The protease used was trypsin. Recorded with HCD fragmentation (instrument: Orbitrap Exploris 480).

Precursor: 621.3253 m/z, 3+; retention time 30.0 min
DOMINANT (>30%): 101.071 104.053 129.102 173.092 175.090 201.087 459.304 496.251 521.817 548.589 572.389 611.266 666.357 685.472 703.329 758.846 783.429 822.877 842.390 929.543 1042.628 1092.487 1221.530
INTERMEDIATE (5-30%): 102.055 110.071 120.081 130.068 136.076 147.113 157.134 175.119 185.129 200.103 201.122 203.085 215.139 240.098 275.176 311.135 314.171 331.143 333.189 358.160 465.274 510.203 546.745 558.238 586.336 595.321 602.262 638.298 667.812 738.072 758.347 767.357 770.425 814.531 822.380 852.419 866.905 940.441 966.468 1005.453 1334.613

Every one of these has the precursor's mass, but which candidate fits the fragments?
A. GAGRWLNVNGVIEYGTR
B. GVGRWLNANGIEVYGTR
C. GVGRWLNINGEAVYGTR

The answer is C. How many b and y ions match? 3 for A, 5 for B and 8 for C.

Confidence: 0.99
Labelled peaks: 175.12 is y1, 333.19 is y3, 496.25 is y4, 595.32 is y5, 666.36 is y6, 852.42 is y8, 966.47 is y9, 783.43 is b7, 129.10 is a2, 102.06 is Imm-E, 136.08 is Imm-Y
Probable co-eluting peptide: MAQQALESYGFKMCEK (3+), giving 147.11 is y1, 203.09 is b2, 331.14 is b3, 510.20 is y4, 638.30 is y5, 842.39 is y7, 1005.45 is y8, 1092.49 is y9, 1221.53 is y10, 1334.61 is y11